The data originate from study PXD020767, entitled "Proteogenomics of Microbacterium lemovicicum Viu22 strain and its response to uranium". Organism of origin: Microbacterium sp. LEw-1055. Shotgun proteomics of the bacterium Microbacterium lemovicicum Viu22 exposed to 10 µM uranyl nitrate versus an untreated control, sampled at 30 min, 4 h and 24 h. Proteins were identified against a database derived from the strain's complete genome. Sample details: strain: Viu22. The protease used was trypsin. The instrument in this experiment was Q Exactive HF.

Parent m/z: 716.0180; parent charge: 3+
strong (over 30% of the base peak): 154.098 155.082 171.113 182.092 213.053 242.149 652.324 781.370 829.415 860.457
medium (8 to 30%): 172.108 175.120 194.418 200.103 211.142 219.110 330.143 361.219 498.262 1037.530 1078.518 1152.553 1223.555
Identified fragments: 175.120 is y1 | 652.324 is y6 | 781.370 is y7 | 1037.530 is y9 | 1152.553 is y10 | 200.103 is b2 | 182.092 is b2-H2O | 330.143 is b3-NH3 | 172.108 is a2 | 242.149 is int(AGL)
Matches:
* QAFAGLFSTADQKEGMAAFR (prob. 0.90)
Modified residues: none
Matched intensity: 44%
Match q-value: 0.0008
Observed mass: 2145.032 Da